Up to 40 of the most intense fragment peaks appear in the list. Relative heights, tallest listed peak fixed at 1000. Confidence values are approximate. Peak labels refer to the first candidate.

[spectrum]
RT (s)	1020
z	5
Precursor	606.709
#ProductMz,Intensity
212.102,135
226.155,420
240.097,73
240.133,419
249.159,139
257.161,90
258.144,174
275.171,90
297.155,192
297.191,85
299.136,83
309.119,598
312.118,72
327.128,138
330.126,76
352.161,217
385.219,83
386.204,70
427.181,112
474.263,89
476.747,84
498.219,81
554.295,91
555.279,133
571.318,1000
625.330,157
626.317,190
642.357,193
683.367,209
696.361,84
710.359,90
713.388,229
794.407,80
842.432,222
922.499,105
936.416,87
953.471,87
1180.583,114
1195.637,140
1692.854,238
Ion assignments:
226.16: internal-PK
240.10: b(3)-18
240.13: internal-APA
257.16: y(2)-18
258.14: y(2)-17
275.17: y(2)
297.16: internal-PAQ
297.19: internal-APK
312.12: internal-AEE-18
327.13: b(4)-18
330.13: internal-AEE
385.22: y(3)-18
386.20: y(3)-17
427.18: internal-PAEE
474.26: y(4)
476.75: y(9)-18^2
498.22: internal-PAEEA
554.30: y(5)-17
555.28: internal-PKAEE
571.32: y(5)
625.33: y(6)-17
642.36: y(6)
683.37: internal-PKAEEK
696.36: y(7)-17
713.39: y(7)
842.43: y(8)
953.47: y(9)-17
1195.64: y(11)
1692.85: y(16)
Sequence: EGASAPAAPKAEEKPAEEAPKQEAAPAQQK 90%
Calculated mass: 3028.5102 Da
Protein: Dihydrolipoyllysine-residue succinyltransferase component of 2-oxoglutarate dehydrogenase complex (sucB, A0A0B6AH74)
Organism: Priestia megaterium
Measured neutral mass: 3028.509 Da

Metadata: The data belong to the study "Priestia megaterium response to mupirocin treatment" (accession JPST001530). Species of origin: Priestia megaterium NBRC 15308 = ATCC 14581. The sample: strain: NBRC 15308 (ATCC 14581). Digestion: trypsin. Note that the instrument was Q Exactive.